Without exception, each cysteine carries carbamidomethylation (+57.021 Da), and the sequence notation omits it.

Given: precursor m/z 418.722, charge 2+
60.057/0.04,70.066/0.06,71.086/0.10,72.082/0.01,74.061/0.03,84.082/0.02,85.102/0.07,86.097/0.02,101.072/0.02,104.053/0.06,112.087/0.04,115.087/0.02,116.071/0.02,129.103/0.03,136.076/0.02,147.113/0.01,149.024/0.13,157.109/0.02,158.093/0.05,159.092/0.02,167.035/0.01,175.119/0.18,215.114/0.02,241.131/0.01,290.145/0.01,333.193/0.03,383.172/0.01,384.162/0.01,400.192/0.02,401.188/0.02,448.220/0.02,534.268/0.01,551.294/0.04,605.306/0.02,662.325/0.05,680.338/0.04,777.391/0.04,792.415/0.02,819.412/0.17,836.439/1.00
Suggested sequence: RETFAGR [0.99]
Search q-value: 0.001 | From protein: Glycogen synthase (glgA, A0A7H8ULP1)
Interpreted peaks:
60.057/0.04 none,70.066/0.06 none,71.086/0.10 none,72.082/0.01 none,74.061/0.03 Imm-T,84.082/0.02 none,85.102/0.07 none,86.097/0.02 none,101.072/0.02 none,104.053/0.06 none,112.087/0.04 Imm-R-17,115.087/0.02 none,116.071/0.02 none,129.103/0.03 none,136.076/0.02 none,147.113/0.01 none,149.024/0.13 none,157.109/0.02 y_1-18,158.093/0.05 y_1-17,159.092/0.02 none,167.035/0.01 none,175.119/0.18 y_1,215.114/0.02 y_2-17,241.131/0.01 none,290.145/0.01 none,333.193/0.03 none,383.172/0.01 none,384.162/0.01 none,400.192/0.02 none,401.188/0.02 none,448.220/0.02 none,534.268/0.01 b_4,551.294/0.04 y_5,605.306/0.02 b_5,662.325/0.05 b_6,680.338/0.04 y_6,777.391/0.04 none,792.415/0.02 none,819.412/0.17 none,836.439/1.00 precursor

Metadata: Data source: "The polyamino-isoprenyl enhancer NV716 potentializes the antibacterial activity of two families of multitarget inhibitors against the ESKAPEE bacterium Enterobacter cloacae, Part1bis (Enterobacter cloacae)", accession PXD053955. Species sampled: Enterobacter cloacae. The peptides come from proteins digested with trypsin. MS instrument: Q Exactive Plus. Note that fragments of known charge are reported as if singly charged.